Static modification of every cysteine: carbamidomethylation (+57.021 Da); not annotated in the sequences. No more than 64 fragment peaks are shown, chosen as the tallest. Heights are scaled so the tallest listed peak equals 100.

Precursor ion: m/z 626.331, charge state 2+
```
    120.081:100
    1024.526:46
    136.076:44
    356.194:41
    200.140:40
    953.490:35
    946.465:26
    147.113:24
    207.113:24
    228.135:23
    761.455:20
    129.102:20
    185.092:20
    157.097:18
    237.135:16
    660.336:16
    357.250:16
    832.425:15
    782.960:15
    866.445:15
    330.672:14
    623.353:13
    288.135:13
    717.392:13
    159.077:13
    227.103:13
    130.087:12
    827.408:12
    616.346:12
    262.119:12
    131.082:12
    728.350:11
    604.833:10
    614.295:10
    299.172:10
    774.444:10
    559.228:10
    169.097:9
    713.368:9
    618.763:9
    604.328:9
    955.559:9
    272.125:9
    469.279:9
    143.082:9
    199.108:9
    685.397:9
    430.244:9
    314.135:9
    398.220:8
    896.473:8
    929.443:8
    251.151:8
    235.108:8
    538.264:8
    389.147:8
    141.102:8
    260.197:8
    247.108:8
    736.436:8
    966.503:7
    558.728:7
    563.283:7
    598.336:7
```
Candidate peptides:
#1 NLAGCIAYLTR [secure]
PTMs: only the fixed ones | Matched intensity: 27% | Backbone bonds with an ion: 5 of 10 | Order not shown by the fragments: N1-L2, A7-R11
Peak assignments:
Y immonium: 136.076
a2: 200.140
b2: 228.135
b3: 299.172
b4: 356.194
y5: 623.353
y6: 736.436
y7: 896.473
y8: 953.490
y9: 1024.526

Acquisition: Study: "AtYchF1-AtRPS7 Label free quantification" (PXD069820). The sample was sourced from Arabidopsis thaliana. Sample details: material: whole seedlings; time: 11 days old. The digestion used trypsin. MS2 spectra: HCD, acquired on Orbitrap Fusion Lumos.